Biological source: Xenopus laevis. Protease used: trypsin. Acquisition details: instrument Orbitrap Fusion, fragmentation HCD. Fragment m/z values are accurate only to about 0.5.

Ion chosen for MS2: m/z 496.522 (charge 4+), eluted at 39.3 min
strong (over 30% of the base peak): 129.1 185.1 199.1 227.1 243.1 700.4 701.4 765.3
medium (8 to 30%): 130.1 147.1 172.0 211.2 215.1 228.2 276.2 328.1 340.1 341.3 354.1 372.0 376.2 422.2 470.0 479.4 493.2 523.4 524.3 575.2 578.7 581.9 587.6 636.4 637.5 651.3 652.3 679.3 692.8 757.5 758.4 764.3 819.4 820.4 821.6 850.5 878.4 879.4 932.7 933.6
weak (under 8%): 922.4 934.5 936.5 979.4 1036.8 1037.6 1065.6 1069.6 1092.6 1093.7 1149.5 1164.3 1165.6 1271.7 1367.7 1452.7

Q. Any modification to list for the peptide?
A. No modification to report.

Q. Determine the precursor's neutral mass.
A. The neutral mass is 1982.059 Da, from (m/z − 1.00728) × 4.

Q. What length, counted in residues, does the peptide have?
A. Residues: 20.

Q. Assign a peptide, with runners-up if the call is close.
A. VQGGGALEDSHLVAGVAFKK (prob. 0.99)

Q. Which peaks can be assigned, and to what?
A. 147.1 [y1 +K], 422.2 [y3 +FK], 493.2 [y4 +A], 819.4 [y8], 932.7 [y9 +L], 1069.6 [y10 +H], 578.7 [y11++ +S], 1271.7 [y12 +D], 636.4 [y12++], 757.5 [y14++ +LE], 821.6 [y16++ +GA], 878.4 [y18++ +GG], 470.0 [b6], 129.1 [y1-H2O], 575.2 [y5-NH3], 820.4 [y8 isotope], 933.6 [y9 isotope]

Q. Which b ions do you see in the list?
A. b6.